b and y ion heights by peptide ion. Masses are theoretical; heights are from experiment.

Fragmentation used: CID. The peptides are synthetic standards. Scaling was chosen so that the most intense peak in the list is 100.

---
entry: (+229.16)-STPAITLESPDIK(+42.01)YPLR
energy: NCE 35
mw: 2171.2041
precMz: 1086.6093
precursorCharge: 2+
mz: [317.202, 385.256, 418.250, 515.303, 548.319, 586.340, 699.424, 718.425, 800.472, 831.509, 877.988, 913.556, 928.512, 943.011, 946.536, 999.553, 1042.598, 1043.588, 1129.630, 1130.620, 1259.663, 1341.710, 1372.747, 1454.794, 1473.795, 1586.879, 1624.900, 1657.916, 1754.969, 1787.963, 1856.016, 1885.016, 1998.100]
I: [4, 5, 21, 1, 7, 28, 32, 10, 20, 100, 2, 16, 2, 1, 4, 2, 41, 53, 21, 68, 30, 39, 23, 6, 58, 12, 7, 4, 48, 6, 6, 1, 3]
ann: ["b1", "y3", "b2", "b3", "y4", "b4", "b5", "y5", "b6", "y6", "y15^2+", "b7", "y16^2+", "b15^2+", "y7", "b16^2+", "b8", "y8", "b9", "y9", "y10", "b11", "y11", "b12", "y12", "y13", "b13", "y14", "y15", "b14", "y16", "b15", "b16"]

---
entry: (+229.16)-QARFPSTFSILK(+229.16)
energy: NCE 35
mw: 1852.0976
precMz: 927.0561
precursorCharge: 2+
mz: [358.229, 376.276, 429.266, 458.764, 489.360, 509.288, 512.816, 561.342, 582.822, 585.367, 602.444, 626.338, 634.876, 682.880, 689.476, 712.927, 732.435, 739.422, 748.445, 829.488, 836.544, 937.592, 1017.568, 1024.624, 1121.677, 1164.636, 1251.668, 1268.745, 1364.752, 1424.846, 1477.836, 1495.883]
I: [12, 100, 14, 3, 42, 5, 7, 8, 12, 39, 17, 19, 2, 27, 36, 10, 36, 41, 22, 7, 20, 7, 10, 7, 59, 20, 20, 46, 37, 3, 92, 34]
ann: ["b1", "y1", "b2", "b6^2+", "y2", "b7^2+", "y7^2+", "y8^2+", "b8^2+", "b3", "y3", "b9^2+", "y9^2+", "b10^2+", "y4", "y10^2+", "b4", "b11^2+", "y11^2+", "b5", "y5", "y6", "b7", "y7", "y8", "b8", "b9", "y9", "b10", "y10", "b11", "y11"]

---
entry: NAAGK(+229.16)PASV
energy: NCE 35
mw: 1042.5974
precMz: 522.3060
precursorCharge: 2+
mz: [186.087, 205.118, 257.124, 314.146, 336.206, 365.737, 373.208, 384.732, 394.247, 420.250, 429.766, 463.766, 465.285, 671.404, 730.466, 787.488, 839.494, 858.525]
I: [7, 3, 8, 2, 3, 1, 74, 2, 6, 22, 46, 27, 9, 100, 5, 35, 2, 15]
ann: ["b2", "y2", "b3", "b4", "b5^2+", "y5^2+", "y4", "b6^2+", "y6^2+", "b7^2+", "y7^2+", "b8^2+", "y8^2+", "b5", "y5", "y6", "b7", "y7"]

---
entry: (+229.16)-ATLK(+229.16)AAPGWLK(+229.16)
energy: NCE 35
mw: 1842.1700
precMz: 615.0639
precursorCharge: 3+
mz: [301.207, 376.276, 415.260, 436.802, 472.321, 489.360, 507.839, 515.339, 556.366, 584.876, 664.926, 675.439, 677.916, 721.468, 732.461, 734.458, 771.992, 829.513, 900.550, 943.634, 971.588, 1014.671]
I: [3, 11, 6, 11, 36, 10, 100, 2, 2, 6, 5, 6, 10, 4, 6, 9, 8, 61, 7, 1, 5, 7]
ann: ["b1", "y1", "y5^2+", "b4^2+", "b5^2+", "y2", "b6^2+", "b3", "b7^2+", "b8^2+", "y8^2+", "y3", "b9^2+", "y9^2+", "y4", "b10^2+", "y10^2+", "y5", "y6", "b5", "y7", "b6"]

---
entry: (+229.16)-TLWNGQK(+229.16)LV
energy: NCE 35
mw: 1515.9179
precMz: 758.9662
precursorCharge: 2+
mz: [331.218, 444.302, 588.428, 593.861, 630.381, 643.885, 700.427, 716.487, 744.424, 773.508, 801.446, 887.551, 929.504, 1073.630, 1186.715, 1286.762]
I: [18, 26, 12, 2, 25, 63, 100, 10, 18, 21, 6, 35, 11, 40, 21, 2]
ann: ["b1", "b2", "y3", "y8^2+", "b3", "b7^2+", "b8^2+", "y4", "b4", "y5", "b5", "y6", "b6", "y7", "y8", "b7"]

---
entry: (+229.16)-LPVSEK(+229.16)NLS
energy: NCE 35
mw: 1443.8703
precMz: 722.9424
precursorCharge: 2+
mz: [343.254, 440.307, 539.375, 551.819, 556.858, 613.879, 626.407, 670.421, 690.435, 755.450, 819.477, 906.509, 1005.578, 1102.631]
I: [38, 1, 4, 7, 6, 13, 3, 34, 31, 5, 2, 9, 2, 100]
ann: ["b1", "b2", "b3", "y8^2+", "b6^2+", "b7^2+", "b4", "b8^2+", "y4", "b5", "y5", "y6", "y7", "y8"]

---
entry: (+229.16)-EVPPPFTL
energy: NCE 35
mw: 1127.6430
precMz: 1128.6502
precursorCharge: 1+
mz: [359.213, 458.281, 477.271, 555.334, 574.324, 671.376, 770.445, 896.508, 997.556]
I: [3, 10, 3, 3, 20, 100, 62, 3, 7]
ann: ["b1", "b2", "y4", "b3", "y5", "y6", "y7", "b6", "b7"]

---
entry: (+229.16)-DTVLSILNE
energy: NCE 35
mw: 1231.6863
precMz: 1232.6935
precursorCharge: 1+
mz: [345.197, 446.245, 545.313, 658.397, 745.429, 858.513, 971.597, 1085.640]
I: [2, 9, 26, 47, 56, 65, 100, 52]
ann: ["b1", "b2", "b3", "b4", "b5", "b6", "b7", "b8"]

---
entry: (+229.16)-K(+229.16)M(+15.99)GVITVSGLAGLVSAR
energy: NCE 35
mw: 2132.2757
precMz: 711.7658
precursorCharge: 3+
mz: [246.156, 273.174, 294.218, 301.685, 333.188, 367.735, 393.745, 396.246, 432.257, 445.780, 502.322, 515.306, 545.341, 552.846, 565.830, 587.428, 602.362, 622.372, 645.896, 671.906, 673.399, 674.407, 700.417, 730.949, 734.464, 766.468, 773.935, 786.483, 791.485, 794.978, 843.505, 851.521, 890.553, 901.055, 930.537, 944.571, 980.089, 1003.637, 1029.605, 1104.685, 1130.653, 1243.737, 1342.805, 1399.827]
I: [2, 1, 5, 2, 5, 3, 2, 6, 19, 21, 42, 1, 10, 41, 3, 6, 100, 29, 27, 3, 54, 63, 5, 41, 19, 46, 2, 18, 2, 21, 56, 11, 5, 6, 97, 5, 10, 4, 29, 1, 38, 16, 1, 2]
ann: ["y2", "y5^2+", "b1^2+", "y6^2+", "y3", "b2^2+", "y8^2+", "b3^2+", "y4", "b4^2+", "b5^2+", "y11^2+", "y5", "b6^2+", "y12^2+", "b1", "y6", "y13^2+", "b8^2+", "y14^2+", "y7", "b9^2+", "y15^2+", "b10^2+", "b2", "b11^2+", "y16^2+", "y8", "b3", "b12^2+", "y9", "b13^2+", "b4", "b14^2+", "y10", "b15^2+", "b16^2+", "b5", "y11", "b6", "y12", "y13", "y14", "y15"]

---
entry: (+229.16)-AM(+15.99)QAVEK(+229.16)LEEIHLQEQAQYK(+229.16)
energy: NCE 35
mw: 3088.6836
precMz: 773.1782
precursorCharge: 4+
mz: [376.276, 539.339, 562.301, 616.857, 618.843, 620.002, 647.338, 656.373, 667.398, 673.399, 687.372, 699.059, 737.921, 738.435, 739.088, 742.073, 743.914, 746.407, 784.759, 802.442, 808.436, 815.125, 851.125, 858.984, 866.493, 875.449, 881.490, 905.479, 927.513, 929.499, 930.502, 984.055, 995.536, 1048.085, 1112.606, 1123.594, 1176.635, 1212.154, 1236.679]
I: [47, 63, 5, 8, 45, 3, 3, 39, 63, 5, 11, 79, 21, 76, 32, 84, 58, 13, 68, 100, 76, 3, 82, 58, 26, 8, 3, 13, 53, 5, 3, 13, 32, 11, 11, 16, 5, 3, 8]
ann: ["y1", "y2", "y7^2+", "b7^2+", "y8^2+", "y13^3+", "b4", "b13^3+", "y3", "b8^2+", "y9^2+", "b14^3+", "b9^2+", "y4", "y14^3+", "b15^3+", "y10^2+", "b5", "b16^3+", "b10^2+", "y11^2+", "y16^3+", "b18^3+", "b11^2+", "y5", "b6", "y18^3+", "b19^3+", "b12^2+", "y13^2+", "y19^3+", "b13^2+", "y6", "b14^2+", "b15^2+", "y7", "b16^2+", "b17^2+", "y8"]